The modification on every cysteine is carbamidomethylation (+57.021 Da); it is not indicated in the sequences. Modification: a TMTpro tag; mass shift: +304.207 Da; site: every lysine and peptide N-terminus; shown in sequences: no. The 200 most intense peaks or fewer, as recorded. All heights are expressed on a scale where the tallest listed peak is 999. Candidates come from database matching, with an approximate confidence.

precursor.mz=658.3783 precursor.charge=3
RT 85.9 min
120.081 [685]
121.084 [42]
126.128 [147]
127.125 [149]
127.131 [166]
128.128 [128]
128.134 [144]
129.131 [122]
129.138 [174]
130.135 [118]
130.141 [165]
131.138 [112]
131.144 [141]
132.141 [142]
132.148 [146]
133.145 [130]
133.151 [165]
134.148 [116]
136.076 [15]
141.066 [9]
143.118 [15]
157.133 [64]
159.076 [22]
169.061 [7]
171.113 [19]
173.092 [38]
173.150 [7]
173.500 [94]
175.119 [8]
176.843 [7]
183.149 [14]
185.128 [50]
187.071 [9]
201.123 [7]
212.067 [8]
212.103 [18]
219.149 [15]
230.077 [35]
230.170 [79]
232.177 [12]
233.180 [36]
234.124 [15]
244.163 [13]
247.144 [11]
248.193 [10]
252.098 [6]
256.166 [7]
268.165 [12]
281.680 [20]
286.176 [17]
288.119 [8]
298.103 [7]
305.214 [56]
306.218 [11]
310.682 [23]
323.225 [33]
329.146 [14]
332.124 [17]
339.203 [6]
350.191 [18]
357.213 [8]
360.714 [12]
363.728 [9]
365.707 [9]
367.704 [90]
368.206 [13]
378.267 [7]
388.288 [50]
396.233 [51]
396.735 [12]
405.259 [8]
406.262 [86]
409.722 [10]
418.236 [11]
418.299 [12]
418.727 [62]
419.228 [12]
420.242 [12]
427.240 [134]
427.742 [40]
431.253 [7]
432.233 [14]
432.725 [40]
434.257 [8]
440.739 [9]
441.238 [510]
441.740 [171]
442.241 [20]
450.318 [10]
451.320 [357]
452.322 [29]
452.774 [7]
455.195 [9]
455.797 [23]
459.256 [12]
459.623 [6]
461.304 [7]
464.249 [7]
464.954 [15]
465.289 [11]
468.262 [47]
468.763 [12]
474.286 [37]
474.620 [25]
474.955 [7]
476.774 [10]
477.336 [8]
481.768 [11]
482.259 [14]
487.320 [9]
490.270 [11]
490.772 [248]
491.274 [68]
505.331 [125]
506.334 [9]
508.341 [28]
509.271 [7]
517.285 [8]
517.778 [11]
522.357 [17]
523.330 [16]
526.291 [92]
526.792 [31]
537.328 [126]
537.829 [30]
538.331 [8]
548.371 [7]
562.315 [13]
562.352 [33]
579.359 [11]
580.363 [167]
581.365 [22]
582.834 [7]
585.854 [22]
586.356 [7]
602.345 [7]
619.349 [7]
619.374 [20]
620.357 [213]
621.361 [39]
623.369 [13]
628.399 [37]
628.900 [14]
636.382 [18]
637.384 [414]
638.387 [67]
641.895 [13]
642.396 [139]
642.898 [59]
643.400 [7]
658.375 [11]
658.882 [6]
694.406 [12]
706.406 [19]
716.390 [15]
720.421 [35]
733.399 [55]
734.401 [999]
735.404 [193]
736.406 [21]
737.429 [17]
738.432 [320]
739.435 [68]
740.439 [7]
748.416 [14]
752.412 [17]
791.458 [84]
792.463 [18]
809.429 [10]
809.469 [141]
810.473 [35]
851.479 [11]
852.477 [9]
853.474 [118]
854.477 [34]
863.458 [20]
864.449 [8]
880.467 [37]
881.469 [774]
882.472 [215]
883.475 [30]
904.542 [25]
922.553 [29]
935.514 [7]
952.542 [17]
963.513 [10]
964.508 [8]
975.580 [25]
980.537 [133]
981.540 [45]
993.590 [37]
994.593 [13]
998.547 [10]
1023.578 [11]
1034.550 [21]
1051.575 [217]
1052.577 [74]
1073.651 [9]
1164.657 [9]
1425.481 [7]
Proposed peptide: TVDNFVALATGEK
Conf.: very strong
Modifications: only the fixed ones | Molecular formula: C76[13C]14H147N17[15N]4O27 | Precursor error: +0.2 ppm | Bonds covered: 12 of 12 | Source protein: Peptidyl-prolyl cis-trans isomerase B (Ppib, P24368) | Precursor neutral mass: 1972.113 Da | Order not fixed by the main ion series: none
Ion assignments: [(120.081, "immonium F"), (121.084, "immonium F iso1"), (126.128, "tag reporter"), (127.125, "tag reporter"), (127.131, "tag reporter"), (128.128, "tag reporter"), (128.134, "tag reporter"), (129.131, "tag reporter"), (129.138, "tag reporter"), (130.135, "tag reporter"), (130.141, "tag reporter"), (131.138, "tag reporter"), (131.144, "tag reporter"), (132.141, "tag reporter"), (132.148, "tag reporter"), (133.145, "tag reporter"), (133.151, "tag reporter"), (134.148, "tag reporter"), (141.066, "internal TG-H2O"), (143.118, "internal VA-CO"), (157.133, "internal AL-CO"), (159.076, "internal TG"), (169.061, "internal GE-H2O"), (171.113, "internal VA"), (173.092, "internal AT"), (185.128, "internal AL"), (187.071, "internal GE"), (219.149, "internal FV-CO"), (230.077, "internal DN"), (247.144, "internal FV"), (256.166, "internal ALA"), (268.165, "internal LAT-H2O"), (281.680, "y2-H2O(2+)"), (286.176, "internal LAT"), (288.119, "internal TGE"), (305.214, "intact tag"), (306.218, "intact tag iso1"), (310.682, "y3-NH3(2+)"), (329.146, "internal VDN"), (357.213, "internal ALAT"), (360.714, "y4-H2O(2+)"), (378.267, "a1"), (396.233, "y5-H2O(2+)"), (396.735, "y5-H2O(2+) iso1"), (406.262, "b1"), (451.320, "y1"), (452.322, "y1 iso1"), (452.774, "y6-H2O(2+)"), (477.336, "a2"), (487.320, "b2-H2O"), (490.270, "y11(3+)"), (505.331, "b2"), (506.334, "b2 iso1"), (562.352, "y2-H2O"), (580.363, "y2"), (581.365, "y2 iso1"), (602.345, "b3-H2O"), (619.374, "y3-H2O"), (620.357, "b3"), (621.361, "b3 iso1"), (637.384, "y3"), (638.387, "y3 iso1"), (658.375, "precursor(3+)"), (706.406, "a4"), (716.390, "b4-H2O"), (720.421, "y4-H2O"), (734.401, "b4"), (735.404, "b4 iso1"), (736.406, "b4 iso2"), (738.432, "y4"), (739.435, "y4 iso1"), (740.439, "y4 iso2"), (791.458, "y5-H2O"), (792.463, "y5-H2O iso1"), (809.469, "y5"), (810.473, "y5 iso1"), (853.474, "a5"), (854.477, "a5 iso1"), (863.458, "b5-H2O"), (864.449, "b5-NH3"), (881.469, "b5"), (882.472, "b5 iso1"), (883.475, "b5 iso2"), (904.542, "y6-H2O"), (922.553, "y6"), (952.542, "a6"), (963.513, "b6-NH3"), (964.508, "b6-NH3 iso1"), (975.580, "y7-H2O"), (980.537, "b6"), (981.540, "b6 iso1"), (993.590, "y7"), (994.593, "y7 iso1"), (1023.578, "a7"), (1034.550, "b7-NH3"), (1051.575, "b7"), (1052.577, "b7 iso1"), (1164.657, "b8")]

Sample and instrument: The sample comes from Rattus norvegicus. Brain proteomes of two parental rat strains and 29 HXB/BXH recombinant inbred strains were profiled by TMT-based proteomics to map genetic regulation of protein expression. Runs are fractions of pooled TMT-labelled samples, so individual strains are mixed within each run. The digestion used trypsin. Acquired on Orbitrap Fusion with HCD.